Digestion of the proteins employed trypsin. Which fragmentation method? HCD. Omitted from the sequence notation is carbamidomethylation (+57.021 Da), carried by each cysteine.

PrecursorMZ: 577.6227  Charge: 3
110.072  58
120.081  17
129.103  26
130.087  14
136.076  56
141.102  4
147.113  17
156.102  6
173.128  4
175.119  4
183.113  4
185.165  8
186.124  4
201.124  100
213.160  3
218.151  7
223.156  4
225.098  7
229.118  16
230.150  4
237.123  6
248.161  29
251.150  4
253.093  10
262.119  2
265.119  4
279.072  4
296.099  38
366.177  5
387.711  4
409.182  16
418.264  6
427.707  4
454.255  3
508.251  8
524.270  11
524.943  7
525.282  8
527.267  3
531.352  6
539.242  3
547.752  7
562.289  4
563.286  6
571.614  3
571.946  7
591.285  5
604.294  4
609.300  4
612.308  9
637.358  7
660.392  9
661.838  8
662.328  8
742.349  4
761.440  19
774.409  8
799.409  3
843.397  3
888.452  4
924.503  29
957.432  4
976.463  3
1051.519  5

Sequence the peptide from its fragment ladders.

Precursor (3+) at m/z 577.6227: neutral mass 1729.846 Da.

The y ladder begins at 19.018 (water plus a proton) and is read from the C-terminus:
y1 147.113: +128.095 = K
y2 248.161: +101.048 = T
y4 524.270: +276.109 = a gap that could be E + F
y5 637.358: +113.088 = L/I
y6 774.409: +137.051 = H
y7 888.452: +114.043 = N
y8 1051.519: +163.067 = Y
Interval from the last y ion to the full peptide (MH+): 679.33 = residues left unassigned

b ions: N-terminus first, starting mass one proton (1.007):
b? 296.099: +295.092 = residues left unassigned
b? 409.182: +113.083 = L/I
b? 508.251: +99.069 = V
b? 609.300: +101.049 = T
b? 843.397: +234.097 = a gap that could be A + Y, or F + S, or H + P
b? 957.432: +114.035 = N

b 609.300 plus y 1051.519 differs from the neutral mass plus two protons by 71.04 = A

So far the sequence reads [gap 295.092]LVTAYNHL[gap 276.109]TK, with masses in place of the unread parts. L = Leu or Ile.

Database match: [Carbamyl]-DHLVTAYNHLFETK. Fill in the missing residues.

[Carbamyl]-DH accounts for the 295.092 gap (calc. 295.092).
FE accounts for the 276.109 gap (calc. 276.111).
The peptide's calculated mass is 1729.842 Da.

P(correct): 99%
Explained peaks:
imm. H: 110.072
imm. F: 120.081
y1-H2O: 129.103
y1-NH3: 130.087
imm. Y: 136.076
y1: 147.113
VT-CO internal: 173.128
VT-H2O internal: 183.113
LV-CO internal: 185.165
VT internal: 201.124
LV internal: 213.160
HL-CO internal: 223.156
y2-H2O: 230.150
y2: 248.161
HL internal: 251.150
b2: 296.099
y6++: 387.711
b3: 409.182
b4: 508.251
y4: 524.270
y13+++: 524.943
y13+++ isotope: 525.282
b9-NH3++: 539.242
b9++: 547.752
p-H2O+++: 571.614
p-NH3+++: 571.946
b5-H2O: 591.285
b10++: 604.294
b5: 609.300
y10++: 612.308
y5: 637.358
y11++: 661.838
b6-H2O: 662.328
b12++: 742.349
y6: 774.409
b7: 843.397
y7: 888.452
b8: 957.432
y8: 1051.519